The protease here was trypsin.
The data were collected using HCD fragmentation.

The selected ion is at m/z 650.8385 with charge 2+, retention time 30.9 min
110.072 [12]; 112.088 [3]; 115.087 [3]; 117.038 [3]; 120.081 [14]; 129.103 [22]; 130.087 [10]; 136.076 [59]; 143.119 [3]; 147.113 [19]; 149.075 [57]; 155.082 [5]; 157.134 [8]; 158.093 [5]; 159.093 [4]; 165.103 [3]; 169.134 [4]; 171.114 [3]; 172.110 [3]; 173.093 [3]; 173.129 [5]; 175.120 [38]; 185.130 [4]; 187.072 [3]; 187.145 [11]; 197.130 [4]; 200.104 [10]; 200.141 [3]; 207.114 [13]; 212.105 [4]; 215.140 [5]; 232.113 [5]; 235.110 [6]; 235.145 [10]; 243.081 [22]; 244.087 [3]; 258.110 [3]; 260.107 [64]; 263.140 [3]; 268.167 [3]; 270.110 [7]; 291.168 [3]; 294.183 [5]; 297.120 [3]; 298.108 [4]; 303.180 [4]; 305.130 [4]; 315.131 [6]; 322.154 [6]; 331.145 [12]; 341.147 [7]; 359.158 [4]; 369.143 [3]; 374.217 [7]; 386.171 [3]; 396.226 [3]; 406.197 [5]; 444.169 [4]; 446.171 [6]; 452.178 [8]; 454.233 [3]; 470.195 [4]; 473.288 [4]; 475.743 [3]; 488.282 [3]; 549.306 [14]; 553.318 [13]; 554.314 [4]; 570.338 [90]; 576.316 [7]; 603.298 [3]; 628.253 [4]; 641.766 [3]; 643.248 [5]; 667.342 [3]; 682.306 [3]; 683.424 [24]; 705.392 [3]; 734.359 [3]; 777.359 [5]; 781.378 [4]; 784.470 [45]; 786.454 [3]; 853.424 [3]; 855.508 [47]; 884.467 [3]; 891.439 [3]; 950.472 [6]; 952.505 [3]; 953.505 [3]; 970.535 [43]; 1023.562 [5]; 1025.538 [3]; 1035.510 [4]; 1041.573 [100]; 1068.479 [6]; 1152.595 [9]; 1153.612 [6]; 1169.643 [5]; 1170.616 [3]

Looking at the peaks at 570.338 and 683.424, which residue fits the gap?
Observed difference: 113.086. Matching residue: leucine or isoleucine (L/I). Residue mass: 113.084.

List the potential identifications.
MQADATLPVAQR (firm, 99%)

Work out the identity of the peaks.
175.120	y1 +R
303.180	y2 +Q
374.217	y3 +A
473.288	y4 +V
570.338	y5 +P
683.424	y6 +L
784.470	y7 +T
855.508	y8 +A
970.535	y9 +D
1041.573	y10 +A
1169.643	y11 +Q
260.107	b2 +MQ
331.145	b3 +A
446.171	b4 +D
158.093	y1-NH3
953.505	y9-NH3
1023.562	y10-H2O
1152.595	y11-NH3
576.316	y11-H2O 2+
243.081	b2-NH3
232.113	a2
143.119	int VA-CO
155.082	int AT-H2O
169.134	int PV-CO
171.114	int VA
172.110	int QA-CO
173.093	int AT
187.072	int AD
187.145	int TL-CO
197.130	int PV
200.104	int QA
215.140	int TL
258.110	int ADA
268.167	int PVA
315.131	int QAD
359.158	int ADAT
386.171	int QADA
396.226	int PVAQ
112.088	immonium R-NH3

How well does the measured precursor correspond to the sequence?
The error is +1.5 ppm, given a calculated m/z of 650.8375.